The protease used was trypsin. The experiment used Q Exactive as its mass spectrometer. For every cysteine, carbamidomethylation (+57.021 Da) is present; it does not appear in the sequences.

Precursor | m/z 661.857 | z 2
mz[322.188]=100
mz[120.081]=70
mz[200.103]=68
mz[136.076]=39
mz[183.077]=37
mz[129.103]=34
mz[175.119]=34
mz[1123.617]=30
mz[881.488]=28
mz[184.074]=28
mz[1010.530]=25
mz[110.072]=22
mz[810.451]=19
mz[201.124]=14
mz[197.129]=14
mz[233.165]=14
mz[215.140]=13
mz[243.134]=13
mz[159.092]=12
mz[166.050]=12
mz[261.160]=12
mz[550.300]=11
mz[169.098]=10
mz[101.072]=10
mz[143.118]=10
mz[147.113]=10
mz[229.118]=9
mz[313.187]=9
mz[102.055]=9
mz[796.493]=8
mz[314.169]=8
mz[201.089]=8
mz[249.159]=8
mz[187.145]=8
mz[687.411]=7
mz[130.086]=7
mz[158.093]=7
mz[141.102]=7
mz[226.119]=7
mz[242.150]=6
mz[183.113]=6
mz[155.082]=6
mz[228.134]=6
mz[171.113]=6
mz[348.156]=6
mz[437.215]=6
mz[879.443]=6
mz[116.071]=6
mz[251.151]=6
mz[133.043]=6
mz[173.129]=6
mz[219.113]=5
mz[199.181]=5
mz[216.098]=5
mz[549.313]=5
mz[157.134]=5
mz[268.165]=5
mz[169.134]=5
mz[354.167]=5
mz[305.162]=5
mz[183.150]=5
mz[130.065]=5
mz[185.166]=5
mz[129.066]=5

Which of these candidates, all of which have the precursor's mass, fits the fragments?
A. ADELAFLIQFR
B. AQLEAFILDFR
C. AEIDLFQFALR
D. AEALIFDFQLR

Option B, AQLEAFILDFR. How many b and y ions match? 2 for A, 10 for B, 3 for C and 2 for D.

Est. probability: 0.99
Assignments:
- y2+, 322.188
- F immonium, 120.081
- b2+, 200.103
- b2-NH3+, 183.077
- y1+, 175.119
- y9+, 1123.617
- y7+, 881.488
- y8+, 1010.530
- y6+, 810.451
- internal LD-CO, 201.124
- internal FI-CO, 233.165
- internal LE-CO, 215.140
- internal LE, 243.134
- internal FI, 261.160
- y4+, 550.300
- Q immonium, 101.072
- internal LD, 229.118
- b3+, 313.187
- E immonium, 102.055
- internal LEA, 314.169
- internal EA, 201.089
- y1-NH3+, 158.093
- internal QL, 242.150
- internal EAF, 348.156
- y3+, 437.215
- internal AF, 219.113
- y2-NH3+, 305.162